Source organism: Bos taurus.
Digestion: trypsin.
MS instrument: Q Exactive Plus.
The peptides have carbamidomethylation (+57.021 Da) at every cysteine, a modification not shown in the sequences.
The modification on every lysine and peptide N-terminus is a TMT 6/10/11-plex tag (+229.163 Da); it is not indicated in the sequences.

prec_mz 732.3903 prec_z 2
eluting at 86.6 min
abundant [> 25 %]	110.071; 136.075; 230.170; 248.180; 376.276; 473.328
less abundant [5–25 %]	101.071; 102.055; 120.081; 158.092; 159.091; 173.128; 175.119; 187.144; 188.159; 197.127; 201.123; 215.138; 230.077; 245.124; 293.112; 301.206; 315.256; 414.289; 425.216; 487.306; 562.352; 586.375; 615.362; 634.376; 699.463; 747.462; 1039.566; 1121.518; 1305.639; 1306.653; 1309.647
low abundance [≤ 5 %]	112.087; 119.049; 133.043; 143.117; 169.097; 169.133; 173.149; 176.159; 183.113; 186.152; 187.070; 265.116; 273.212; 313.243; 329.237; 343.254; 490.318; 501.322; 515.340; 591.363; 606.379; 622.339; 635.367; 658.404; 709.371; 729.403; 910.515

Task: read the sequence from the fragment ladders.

The neutral mass of the precursor (m/z 732.3903, 2+) is 1462.766 Da.

y series (read from the C-terminus; start 19.018, water plus a proton):
y1 175.119: +156.101 = R
y3 425.216: +250.097 = possibly S + Y
y 1121.518: +696.302 = an unread stretch
From the last y ion to the intact peptide (MH+): 342.26 = L/I with the terminal +229.16

b-ion ladder, read starting at the N-terminus, from a single proton (1.007):
b1 343.254: +342.247 = L/I with the terminal +229.16
b3 487.306: +144.052 = possibly G + S
b4 634.376: +147.070 = F
b5 747.462: +113.086 = L/I
b6 910.515: +163.053 = Y
b7 1039.566: +129.051 = E
From the last b ion to the whole peptide (MH+, less water): 406.20 = an unread stretch

Together the steps give L[gap 144.052]FLYE[gap 250.097]R, with each open stretch written as its mass. L = Leu or Ile.

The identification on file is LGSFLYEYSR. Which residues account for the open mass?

144.052: GS, 144.053 by calculation
250.097: YS, 250.095 by calculation
Its calculated mass is 1462.766 Da, and the precursor gives 1462.766.

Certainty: very strong
Labelled peaks: 175.119 y1+; 425.216 y3+; 1121.518 y9+; 343.254 b1+; 487.306 b3+; 634.376 b4+; 747.462 b5+; 910.515 b6+; 1039.566 b7+; 158.092 y1-NH3+; 245.124 y2-NH3+; 315.256 a1+; 606.379 a4+; 102.055 immonium E; 112.087 immonium R-NH3; 120.081 immonium F; 136.075 immonium Y; 230.170 tag ion